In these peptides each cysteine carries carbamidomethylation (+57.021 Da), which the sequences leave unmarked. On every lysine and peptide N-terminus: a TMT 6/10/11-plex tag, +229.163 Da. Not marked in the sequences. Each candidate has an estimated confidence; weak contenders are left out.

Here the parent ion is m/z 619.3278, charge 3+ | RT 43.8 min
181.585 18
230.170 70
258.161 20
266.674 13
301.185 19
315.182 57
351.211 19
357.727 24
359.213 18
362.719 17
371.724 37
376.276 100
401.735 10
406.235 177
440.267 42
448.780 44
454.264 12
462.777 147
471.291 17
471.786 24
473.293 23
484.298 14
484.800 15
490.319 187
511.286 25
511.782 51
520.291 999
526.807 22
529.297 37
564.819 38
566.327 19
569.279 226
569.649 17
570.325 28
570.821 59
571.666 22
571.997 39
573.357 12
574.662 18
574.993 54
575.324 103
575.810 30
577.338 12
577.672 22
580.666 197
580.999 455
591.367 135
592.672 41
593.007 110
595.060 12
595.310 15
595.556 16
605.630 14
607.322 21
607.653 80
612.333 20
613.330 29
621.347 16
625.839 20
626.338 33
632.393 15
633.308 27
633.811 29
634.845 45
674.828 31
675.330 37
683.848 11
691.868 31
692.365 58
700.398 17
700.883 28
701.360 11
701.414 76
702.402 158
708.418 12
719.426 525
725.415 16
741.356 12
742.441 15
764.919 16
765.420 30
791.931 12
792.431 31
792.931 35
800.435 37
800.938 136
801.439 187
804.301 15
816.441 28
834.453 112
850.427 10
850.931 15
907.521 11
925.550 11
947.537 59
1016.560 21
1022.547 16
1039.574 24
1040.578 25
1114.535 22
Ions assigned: 376.276 -> y1 +K, 490.319 -> y2 +N, 591.367 -> y3 +T, 719.426 -> y4 +Q, 834.453 -> y5 +D, 947.537 -> y6 +I, 1114.535 -> y7 +S[+79.9663], 359.213 -> b1 +E, 258.161 -> b2++ +R, 315.182 -> b3++ +N, 742.441 -> b4 +I, 371.724 -> b4++, 569.279 -> b7++ +S[+79.9663]ID, 633.308 -> b8++ +Q, 473.293 -> y2-NH3, 573.357 -> y3-H2O, 701.414 -> y4-H2O, 702.402 -> y4-NH3, 351.211 -> y4-H2O++, 816.441 -> y5-H2O, 1016.560 -> y7-H3PO4, 700.398 -> y10-H3PO4++, 612.333 -> b3-NH3, 725.415 -> b4-NH3, 362.719 -> b4-H2O++, 406.235 -> b5-H3PO4++, 462.777 -> b6-H3PO4++, 1039.574 -> b7-H3PO4, 520.291 -> b7-H3PO4++, 634.845 -> b9-H3PO4++, 674.828 -> b9-H2O++, 691.868 -> b10-H3PO4++, 613.330 -> parent-H2O+++, 230.170 -> intact tag, 633.811 -> b8++ isotope, 675.330 -> b9-H2O++ isotope, 1040.578 -> b7-H3PO4 isotope
Proposed peptide: ERNIS[+79.9663]IDQTNK
Reliability: firm, 99%
Formula: C69[13C]8H133N20[15N]2O28P | Precursor mass error: +0.5 ppm | Share of listed intensity explained: 58% | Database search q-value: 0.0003 | Protein's organism: Plasmodium falciparum | Precursor neutral mass: 1854.962 Da

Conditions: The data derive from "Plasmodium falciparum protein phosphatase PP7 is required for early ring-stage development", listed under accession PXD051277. This sample is of Plasmodium falciparum 3D7 origin. Saponin-lysed schizont pellets, urea lysis, LysC/trypsin digestion, TMT10plex labelling and pooling, SMOAC (TiO2 then Fe-NTA) phosphopeptide enrichment, basic reversed-phase fractionation; Orbitrap Eclipse with HCD MS2 or SPS-MS3 acquisition. Experimental condition: strain: 3D7 DiCre PP7-HA:loxP; material: schizonts (saponin-lysed parasite pellet); medium: RPMI 1640 with Albumax II in human erythrocytes; extract: SMOAC phosphopeptide enrichment, basic reversed-phase fractionation; tmt channels: vehicle (DMSO) vs rapamycin-induced PP7 disruption, 5 each; fraction: fraction 4. Protease: trypsin. For these measurements the instrument was Orbitrap Eclipse and fragmentation was done by CID.